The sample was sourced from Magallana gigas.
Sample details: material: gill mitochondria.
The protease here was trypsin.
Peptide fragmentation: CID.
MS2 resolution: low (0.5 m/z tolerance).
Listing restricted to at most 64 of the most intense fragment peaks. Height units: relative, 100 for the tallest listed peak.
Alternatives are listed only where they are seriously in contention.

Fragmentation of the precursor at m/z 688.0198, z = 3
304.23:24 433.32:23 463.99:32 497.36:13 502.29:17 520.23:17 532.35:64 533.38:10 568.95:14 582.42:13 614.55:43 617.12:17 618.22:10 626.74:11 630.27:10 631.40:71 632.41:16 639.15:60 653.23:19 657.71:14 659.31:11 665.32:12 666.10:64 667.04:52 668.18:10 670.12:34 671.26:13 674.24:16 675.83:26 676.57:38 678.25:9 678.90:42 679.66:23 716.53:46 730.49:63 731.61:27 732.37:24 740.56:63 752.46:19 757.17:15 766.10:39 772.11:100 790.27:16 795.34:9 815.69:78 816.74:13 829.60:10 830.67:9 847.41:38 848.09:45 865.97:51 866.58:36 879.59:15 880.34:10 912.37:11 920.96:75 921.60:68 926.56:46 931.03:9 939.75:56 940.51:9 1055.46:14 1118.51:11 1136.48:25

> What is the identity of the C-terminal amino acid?
R = arginine.

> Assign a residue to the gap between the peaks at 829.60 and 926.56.
The step is 96.96; proline (P) has residue mass 97.05 and matches it.

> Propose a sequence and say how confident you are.
* SPFTSPDFKEPVVVVEER, 99%

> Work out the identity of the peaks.
304.23: y2+
532.35: y4+
631.40: y5+
730.49: y6+
829.60: y7+
926.56: y8+
463.99: y8++
1055.46: y9+
666.10: y11++
772.11: y13++
865.97: y15++
939.75: y16++
659.31: y17+++
520.23: b5+
879.59: b8+
1136.48: b10+
568.95: b10++
716.53: b13++
766.10: b14++
502.29: b5-H2O+
757.17: b14-H2O++
433.32: y3+ or b4+
815.69: y14++ or b15++
533.38: y4+ isotope
632.41: y5+ isotope
731.61: y6+ isotope

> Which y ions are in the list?
y2, y4, y5, y6, y7, y8, y9, y11, y13, y15, y16 and y17.

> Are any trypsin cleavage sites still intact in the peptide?
Missed cleavage count: 1; located after K9.

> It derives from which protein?
P-type domain-containing protein (A0A8W8IXY4), residues 128 to 145 (shared; other genes: 1).